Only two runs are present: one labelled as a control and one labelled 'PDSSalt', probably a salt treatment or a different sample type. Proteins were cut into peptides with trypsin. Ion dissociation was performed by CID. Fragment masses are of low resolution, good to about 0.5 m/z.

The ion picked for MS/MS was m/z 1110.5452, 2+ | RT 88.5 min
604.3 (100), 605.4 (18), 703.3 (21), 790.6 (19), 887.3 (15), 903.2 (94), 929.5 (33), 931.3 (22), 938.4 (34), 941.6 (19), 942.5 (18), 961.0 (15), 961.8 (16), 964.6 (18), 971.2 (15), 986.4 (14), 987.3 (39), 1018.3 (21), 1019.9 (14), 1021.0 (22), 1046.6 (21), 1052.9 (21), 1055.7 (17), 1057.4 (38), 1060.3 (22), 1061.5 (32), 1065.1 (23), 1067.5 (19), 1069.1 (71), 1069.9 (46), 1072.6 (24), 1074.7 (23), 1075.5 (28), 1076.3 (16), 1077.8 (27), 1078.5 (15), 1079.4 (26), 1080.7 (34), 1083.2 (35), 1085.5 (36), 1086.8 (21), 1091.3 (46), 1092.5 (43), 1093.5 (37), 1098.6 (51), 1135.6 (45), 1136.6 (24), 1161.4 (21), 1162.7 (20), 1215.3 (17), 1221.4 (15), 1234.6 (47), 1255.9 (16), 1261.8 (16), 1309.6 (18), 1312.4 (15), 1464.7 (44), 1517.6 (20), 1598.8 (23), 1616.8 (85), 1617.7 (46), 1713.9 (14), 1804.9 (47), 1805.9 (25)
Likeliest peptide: DASAAPGWMVVGFEVVPC[+57.0215]SIK, confident
PTMs: carbamidomethylation on C18
Calculated mass: 2219.0755 Da
Matched intensity: 44%
Measured neutral mass: 2219.076 Da
Order not fixed by the main ion series: D1-A4, P6-W8, E14-V15, C18-K21
Matched peaks: 604.3 (y5), 605.4 (y5 13C), 703.3 (y6), 887.3 (b9), 903.2 (y16²⁺), 931.3 (y8), 938.4 (y17²⁺), 986.4 (b10), 1061.5 (y9-NH3), 1067.5 (b11-H2O), 1078.5 (y9), 1085.5 (b11), 1135.6 (y10), 1136.6 (y10 13C), 1234.6 (y11), 1464.7 (y13), 1517.6 (b15), 1598.8 (b16-H2O), 1616.8 (b16), 1617.7 (b16 13C), 1713.9 (b17), 1804.9 (y16), 1805.9 (y16 13C)